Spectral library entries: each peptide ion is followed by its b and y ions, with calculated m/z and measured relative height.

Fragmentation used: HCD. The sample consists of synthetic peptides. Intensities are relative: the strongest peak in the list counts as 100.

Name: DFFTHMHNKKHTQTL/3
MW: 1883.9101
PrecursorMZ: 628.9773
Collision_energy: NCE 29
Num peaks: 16
132.102 36 y1
233.150 36 y2
263.103 50 b2
410.171 7 b3
579.761 7 b9²⁺
599.315 21 y5
619.327 29 y10²⁺
643.809 14 b10²⁺
687.857 43 y11²⁺
727.410 7 y6
738.380 71 y12²⁺
762.862 14 b12²⁺
811.915 100 y13²⁺
826.891 21 b13²⁺
877.415 14 b14²⁺
885.449 14 y14²⁺

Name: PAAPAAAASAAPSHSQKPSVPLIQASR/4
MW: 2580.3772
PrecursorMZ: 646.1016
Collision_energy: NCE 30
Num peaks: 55
169.097 79 b2
175.119 3 y1
240.134 97 b3
262.151 2 y2
287.669 1 y5²⁺
333.188 5 y3
337.187 5 b4
392.737 61 y7²⁺
408.224 8 b5
442.272 3 y8²⁺
461.247 19 y4
479.261 24 b6
516.627 2 y14³⁺
534.314 6 y10²⁺
550.298 26 b7
574.331 25 y5
577.988 18 y16³⁺
598.362 3 y11²⁺
599.980 1 b20³⁺
601.667 6 y17³⁺
621.336 11 b8
625.346 3 y18³⁺
629.812 1 b15²⁺
654.357 8 y19³⁺
678.036 7 y20³⁺
687.415 11 y6
693.842 2 b16²⁺
701.715 8 y21³⁺
705.907 4 y13²⁺
708.367 8 b9
725.394 8 y22³⁺
749.073 5 y23³⁺
757.889 3 b17²⁺
774.436 7 y14²⁺
779.405 7 b10
781.424 68 y24³⁺
784.468 100 y7
805.103 15 y25³⁺
806.416 3 b18²⁺
817.952 6 y15²⁺
828.782 3 y26³⁺
850.442 9 b11
866.479 87 y16²⁺
883.536 5 y8
899.466 6 b20²⁺
901.997 26 y17²⁺
937.516 18 y18²⁺
970.568 5 y9
981.032 34 y19²⁺
1016.550 23 y20²⁺
1052.069 12 y21²⁺
1067.621 33 y10
1087.587 10 y22²⁺
1123.106 4 y23²⁺
1195.716 3 y11

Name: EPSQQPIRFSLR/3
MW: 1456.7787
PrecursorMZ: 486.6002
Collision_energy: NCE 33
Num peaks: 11
175.119 13 y1
288.203 1 y2
339.706 8 y5²⁺
375.235 3 y3
396.248 4 y6²⁺
444.774 100 y7²⁺
508.804 48 y8²⁺
522.303 6 y4
572.833 17 y9²⁺
616.349 73 y10²⁺
664.875 3 y11²⁺

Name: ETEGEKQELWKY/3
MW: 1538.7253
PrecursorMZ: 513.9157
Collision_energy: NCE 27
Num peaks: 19
182.081 14 y1
231.098 10 b2
248.631 2 y3²⁺
305.173 9 y4²⁺
310.176 43 y2
433.724 2 y6²⁺
496.255 67 y3
497.771 35 y7²⁺
562.293 9 y8²⁺
590.803 100 y9²⁺
609.340 32 y4
655.325 61 y10²⁺
679.833 2 b11²⁺
705.849 15 y11²⁺
738.382 19 y5
802.358 2 b7
866.441 5 y6
931.400 2 b8
994.536 2 y7

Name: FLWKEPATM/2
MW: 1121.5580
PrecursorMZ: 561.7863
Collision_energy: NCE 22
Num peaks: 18
150.058 22 y1
251.106 24 y2
261.160 44 b2
419.196 9 y4
431.710 7 y7²⁺
436.737 2 b7²⁺
447.239 6 b3
487.261 16 b8²⁺
488.252 5 y8²⁺
548.238 3 y5
575.334 3 b4
676.333 15 y6
704.377 8 b5
801.429 1 b6
862.413 100 y7
872.466 28 b7
973.514 24 b8
975.497 4 y8

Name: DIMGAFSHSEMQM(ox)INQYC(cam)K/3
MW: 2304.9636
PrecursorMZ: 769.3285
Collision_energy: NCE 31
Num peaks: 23
147.113 22 y1
229.118 100 b2
307.143 51 y2
360.159 4 b3
417.180 10 b4
470.207 43 y3
488.217 3 b5
598.265 16 y4
712.308 63 y5
741.297 9 b13²⁺
792.834 16 y12²⁺
825.392 35 y6
836.350 14 y13²⁺
909.884 17 y14²⁺
945.403 4 y15²⁺
972.428 18 y7
973.913 44 y16²⁺
1039.434 54 y17²⁺
1075.451 11 b10
1100.486 4 y8
1206.492 4 b11
1231.527 4 y9
1447.601 11 y11

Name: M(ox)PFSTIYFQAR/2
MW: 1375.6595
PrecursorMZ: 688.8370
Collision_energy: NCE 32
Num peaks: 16
175.119 16 y1
245.095 31 b2
246.156 7 y2
374.215 12 y3
392.164 25 b3
479.196 4 b4
521.283 35 y4
580.244 2 b5
615.319 8 y10²⁺
684.346 94 y5
693.328 1 b6
797.430 42 y6
898.478 49 y7
985.510 100 y8
1132.579 44 y9
1229.631 21 y10

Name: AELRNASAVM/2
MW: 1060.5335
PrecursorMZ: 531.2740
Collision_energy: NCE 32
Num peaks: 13
150.058 38 y1
201.087 4 b2
249.127 14 y2
371.696 4 b7²⁺
407.214 2 b8²⁺
470.272 2 b4
584.315 3 b5
655.352 3 b6
742.384 15 b7
748.377 1 y7
813.421 100 b8
861.461 4 y8
912.490 32 b9

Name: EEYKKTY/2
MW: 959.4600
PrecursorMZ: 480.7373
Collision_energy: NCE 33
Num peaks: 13
182.081 100 y1
259.092 31 b2
283.129 41 y2
351.695 31 y5²⁺
390.200 27 b6²⁺
411.224 62 y3
416.216 5 y6²⁺
422.156 10 b3
539.319 54 y4
678.346 12 b5
702.382 39 y5
779.393 33 b6
831.425 6 y6

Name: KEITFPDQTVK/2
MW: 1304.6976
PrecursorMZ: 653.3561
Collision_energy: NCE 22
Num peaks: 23
147.113 22 y1
246.181 9 y2
258.145 14 b2
344.187 2 y6²⁺
347.229 6 y3
371.229 45 b3
417.721 2 y7²⁺
472.277 21 b4
475.287 39 y4
530.769 6 b9²⁺
580.303 2 b10²⁺
589.309 5 y10²⁺
590.314 3 y5
619.345 53 b5
687.367 100 y6
831.425 28 b7
834.436 36 y7
935.483 61 y8
959.483 4 b8
1048.567 58 y9
1060.531 8 b9
1159.599 20 b10
1177.610 62 y10

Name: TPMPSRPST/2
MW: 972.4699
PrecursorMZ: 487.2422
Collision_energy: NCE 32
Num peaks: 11
104.052 12 imm M
120.066 1 y1
199.108 13 b2
322.672 12 y6²⁺
330.148 3 b3
388.192 4 y7²⁺
436.718 8 y8²⁺
547.283 4 y5
644.336 100 y6
775.377 27 y7
872.429 4 y8

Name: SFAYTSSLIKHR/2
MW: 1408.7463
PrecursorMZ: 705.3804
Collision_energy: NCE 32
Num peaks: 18
175.119 43 y1
235.108 100 b2
306.145 82 b3
312.178 31 y2
420.756 7 y7²⁺
440.273 30 y3
469.208 6 b4
471.280 17 y8²⁺
552.812 29 y9²⁺
553.357 20 y4
588.330 34 y10²⁺
661.864 5 y11²⁺
666.441 16 y5
753.473 32 y6
840.505 69 y7
941.553 100 y8
1104.616 53 y9
1175.653 42 y10